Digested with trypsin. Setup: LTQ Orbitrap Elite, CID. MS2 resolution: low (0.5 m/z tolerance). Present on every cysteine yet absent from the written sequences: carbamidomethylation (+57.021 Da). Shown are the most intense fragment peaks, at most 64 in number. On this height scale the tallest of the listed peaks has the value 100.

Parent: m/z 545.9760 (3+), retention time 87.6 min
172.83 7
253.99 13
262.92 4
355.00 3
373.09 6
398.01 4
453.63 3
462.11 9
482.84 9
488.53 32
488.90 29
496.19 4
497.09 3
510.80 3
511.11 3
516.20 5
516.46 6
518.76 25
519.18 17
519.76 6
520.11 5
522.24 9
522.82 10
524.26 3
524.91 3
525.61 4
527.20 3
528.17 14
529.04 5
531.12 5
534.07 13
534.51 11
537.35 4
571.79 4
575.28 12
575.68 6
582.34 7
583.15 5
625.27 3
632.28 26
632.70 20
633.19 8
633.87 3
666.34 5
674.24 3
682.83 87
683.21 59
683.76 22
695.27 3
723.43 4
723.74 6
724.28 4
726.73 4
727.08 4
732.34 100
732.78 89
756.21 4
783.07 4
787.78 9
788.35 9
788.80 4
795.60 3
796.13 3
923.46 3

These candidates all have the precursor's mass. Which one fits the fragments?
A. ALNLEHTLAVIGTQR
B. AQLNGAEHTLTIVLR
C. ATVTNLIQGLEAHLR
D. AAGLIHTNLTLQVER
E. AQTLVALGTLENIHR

Answer: C, ATVTNLIQGLEAHLR. Per candidate, the matched b and y ions number 3 for A, 4 for B, 14 for C, 5 for D and 2 for E.

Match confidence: near certain, 99%
Ions assigned:
373.09	b4
462.11	y8++
488.53	y13+++
496.19	y4
518.76	y9++
575.28	y10++
582.34	b6-H2O
625.27	y5
632.28	y11++
682.83	y12++
732.34	y13++
783.07	y14++
923.46	y8